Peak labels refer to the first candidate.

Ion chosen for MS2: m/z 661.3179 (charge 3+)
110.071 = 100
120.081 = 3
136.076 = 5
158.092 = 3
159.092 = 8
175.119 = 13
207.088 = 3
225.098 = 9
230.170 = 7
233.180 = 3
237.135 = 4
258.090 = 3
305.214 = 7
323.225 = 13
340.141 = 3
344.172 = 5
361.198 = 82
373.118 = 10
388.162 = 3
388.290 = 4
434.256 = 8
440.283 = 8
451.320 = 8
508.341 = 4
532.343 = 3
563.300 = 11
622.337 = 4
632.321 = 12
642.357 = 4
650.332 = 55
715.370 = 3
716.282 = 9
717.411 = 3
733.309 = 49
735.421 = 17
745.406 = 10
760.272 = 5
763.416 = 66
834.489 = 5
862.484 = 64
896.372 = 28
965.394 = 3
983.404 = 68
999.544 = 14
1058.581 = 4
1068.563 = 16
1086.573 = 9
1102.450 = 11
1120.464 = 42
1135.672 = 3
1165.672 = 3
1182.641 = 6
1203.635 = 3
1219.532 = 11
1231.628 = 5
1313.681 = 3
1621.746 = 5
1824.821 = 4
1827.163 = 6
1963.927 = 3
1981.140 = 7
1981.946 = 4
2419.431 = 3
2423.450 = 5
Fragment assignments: 175.119 = y1 | 361.198 = y2 | 733.309 = y5 | 896.372 = y6 | 983.404 = y7 | 1120.464 = y8 | 1219.532 = y9 | 434.256 = b1 | 563.300 = b2 | 650.332 = b3 | 763.416 = b4 | 862.484 = b5 | 999.544 = b6 | 1086.573 = b7 | 1621.746 = b11 | 158.092 = y1-17 | 344.172 = y2-17 | 716.282 = y5-17 | 965.394 = y7-18 | 1102.450 = y8-18 | 632.321 = b3-18 | 745.406 = b4-18 | 1068.563 = b7-18 | 1231.628 = b8-18 | 622.337 = a3 | 735.421 = a4 | 834.489 = a5 | 1058.581 = a7 | 1981.946 = p | 207.088 = int. HS-18 | 225.098 = int. HS | 237.135 = int. VH | 258.090 = int. PC[Carbamidomethyl] | 373.118 = int. PC[Carbamidomethyl]D | 388.162 = int. HSY | 110.071 = imm H | 136.076 = imm Y | 159.092 = imm W | 305.214 = whole tag
Candidates:
1) [TMTpro]-EESIVHSYPC[Carbamidomethyl]DWR	99%
Modified residues: a TMTpro tag on the N-terminus and carbamidomethylation on C10 | Bond coverage: 10 of 12 | Organism: Rattus norvegicus | Stretches of unproven order: P9-D11

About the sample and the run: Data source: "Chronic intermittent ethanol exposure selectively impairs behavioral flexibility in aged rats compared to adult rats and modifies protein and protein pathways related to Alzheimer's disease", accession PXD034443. Sample from Rattus norvegicus. Recorded for this sample: material: hippocampus; time: young adult (8 weeks old at start); tmt mix: ethanol gavage and water gavage rats; fraction: 14. Proteolysis was carried out with trypsin. The instrument in this experiment was Q Exactive HF.